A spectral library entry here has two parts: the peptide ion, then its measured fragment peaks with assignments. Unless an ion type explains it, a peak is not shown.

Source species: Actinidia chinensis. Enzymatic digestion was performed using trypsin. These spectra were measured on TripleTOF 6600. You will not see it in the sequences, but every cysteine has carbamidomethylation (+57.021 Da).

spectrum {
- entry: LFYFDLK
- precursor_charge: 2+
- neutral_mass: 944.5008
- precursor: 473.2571
m/z          abundance    Annotation
120.080      222          immonium F
136.076      56           immonium Y
233.163      418          a2
260.195      107          y2
261.159      167          b2
375.226      56           y3
522.294      167          y4
685.354      999          y5
832.421      279          y6
}
Assignment confidence: 99%

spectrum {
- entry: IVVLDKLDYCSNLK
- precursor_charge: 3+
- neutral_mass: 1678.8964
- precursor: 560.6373
m/z          abundance    Annotation
129.101      79           y1-H2O
130.088      23           y1-NH3
136.077      23           immonium Y
185.166      412          a2
213.160      288          b2
260.196      28           y2
312.229      37           b3
357.211      29           y3-NH3
374.237      28           y3
784.359      38           y6
899.393      71           y7
1012.468     93           y8
1255.595     42           y10
1368.673     171          y11
1467.743     999          y12
1566.817     128          y13
}
Assignment confidence: 99%